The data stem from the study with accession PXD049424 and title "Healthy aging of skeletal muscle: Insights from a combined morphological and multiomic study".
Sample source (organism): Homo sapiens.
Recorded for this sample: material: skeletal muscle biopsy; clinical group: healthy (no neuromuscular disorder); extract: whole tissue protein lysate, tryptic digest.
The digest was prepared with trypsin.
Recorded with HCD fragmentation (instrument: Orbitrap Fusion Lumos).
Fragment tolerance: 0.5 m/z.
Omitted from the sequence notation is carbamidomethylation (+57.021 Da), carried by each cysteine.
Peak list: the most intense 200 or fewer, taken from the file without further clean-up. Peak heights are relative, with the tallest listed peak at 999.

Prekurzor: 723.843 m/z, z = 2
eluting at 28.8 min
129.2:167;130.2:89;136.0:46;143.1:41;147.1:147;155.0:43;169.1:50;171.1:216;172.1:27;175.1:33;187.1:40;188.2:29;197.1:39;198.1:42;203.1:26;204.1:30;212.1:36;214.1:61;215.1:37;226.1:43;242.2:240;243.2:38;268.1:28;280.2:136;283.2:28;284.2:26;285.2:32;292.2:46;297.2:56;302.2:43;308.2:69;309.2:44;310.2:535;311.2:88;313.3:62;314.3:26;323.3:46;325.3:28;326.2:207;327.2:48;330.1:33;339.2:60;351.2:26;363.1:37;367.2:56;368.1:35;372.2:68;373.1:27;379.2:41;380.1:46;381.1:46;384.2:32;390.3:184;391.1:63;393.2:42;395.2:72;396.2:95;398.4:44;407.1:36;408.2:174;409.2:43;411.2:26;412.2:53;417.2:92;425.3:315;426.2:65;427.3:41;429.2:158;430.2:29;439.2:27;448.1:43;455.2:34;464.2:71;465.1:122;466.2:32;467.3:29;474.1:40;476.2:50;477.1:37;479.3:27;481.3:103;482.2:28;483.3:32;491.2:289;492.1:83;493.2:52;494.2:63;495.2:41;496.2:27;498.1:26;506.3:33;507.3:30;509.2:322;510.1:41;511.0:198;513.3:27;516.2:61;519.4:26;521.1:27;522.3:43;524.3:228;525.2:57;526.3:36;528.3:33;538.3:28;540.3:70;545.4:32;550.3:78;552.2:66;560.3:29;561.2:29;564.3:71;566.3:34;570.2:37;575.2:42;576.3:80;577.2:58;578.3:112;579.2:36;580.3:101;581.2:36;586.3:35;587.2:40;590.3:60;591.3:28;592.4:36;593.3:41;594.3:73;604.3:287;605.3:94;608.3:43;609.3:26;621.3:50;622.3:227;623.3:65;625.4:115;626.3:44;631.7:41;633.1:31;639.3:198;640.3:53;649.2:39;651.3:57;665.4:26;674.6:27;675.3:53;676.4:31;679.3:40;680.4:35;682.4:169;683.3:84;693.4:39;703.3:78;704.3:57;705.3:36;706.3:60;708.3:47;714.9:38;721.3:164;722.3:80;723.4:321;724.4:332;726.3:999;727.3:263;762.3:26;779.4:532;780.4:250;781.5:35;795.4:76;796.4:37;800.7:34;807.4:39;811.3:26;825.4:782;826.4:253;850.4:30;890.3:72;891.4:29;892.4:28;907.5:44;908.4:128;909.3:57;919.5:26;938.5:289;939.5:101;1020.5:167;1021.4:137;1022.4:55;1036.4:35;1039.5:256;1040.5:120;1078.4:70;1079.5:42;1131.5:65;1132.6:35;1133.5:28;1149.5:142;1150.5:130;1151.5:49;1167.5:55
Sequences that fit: no peptide assigned